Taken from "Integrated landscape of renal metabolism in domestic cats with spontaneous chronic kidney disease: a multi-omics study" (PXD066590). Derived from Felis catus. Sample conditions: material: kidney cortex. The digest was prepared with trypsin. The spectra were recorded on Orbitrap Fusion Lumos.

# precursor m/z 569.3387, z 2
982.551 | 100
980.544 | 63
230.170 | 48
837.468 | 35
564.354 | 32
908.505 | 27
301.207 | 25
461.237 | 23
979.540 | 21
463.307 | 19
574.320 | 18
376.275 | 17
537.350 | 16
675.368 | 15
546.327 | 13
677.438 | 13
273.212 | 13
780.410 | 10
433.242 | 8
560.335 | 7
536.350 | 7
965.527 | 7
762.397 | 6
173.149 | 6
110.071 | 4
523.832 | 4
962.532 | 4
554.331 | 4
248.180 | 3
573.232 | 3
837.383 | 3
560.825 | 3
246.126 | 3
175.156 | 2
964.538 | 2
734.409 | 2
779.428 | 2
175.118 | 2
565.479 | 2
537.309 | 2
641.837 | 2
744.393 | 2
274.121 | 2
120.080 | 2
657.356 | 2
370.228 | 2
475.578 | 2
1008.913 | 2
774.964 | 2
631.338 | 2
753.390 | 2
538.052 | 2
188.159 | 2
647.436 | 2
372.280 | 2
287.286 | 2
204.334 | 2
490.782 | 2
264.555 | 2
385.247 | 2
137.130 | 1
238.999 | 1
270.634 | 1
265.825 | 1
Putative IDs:
#1 (+229.16)-SSGLGMK(+229.16) (prob. 99%)
Mods: a TMT 6/10/11-plex tag on the N-terminus and a TMT 6/10/11-plex tag on K7
Calculated monoisotopic mass: 1136.6629 Da
Share of listed intensity explained: 26%
Cleavages seen: 4 of 6
From protein: Prominin 1 (PROM1, A0ABI7YE53)
Residues: 699-705
Taxon: Felis catus
Measured neutral mass: 1136.663 Da
Stretches of unproven order: S1-G3
Assignments:
ion	m/z
cleaved tag	230.170
y1	376.275
y3-H2O	546.327
p-H2O 2+	560.335
p-NH3 2+	560.825
y3	564.354
b4	574.320
b5	631.338
y4	677.438
a6	734.409
b6-H2O	744.393
b6	762.397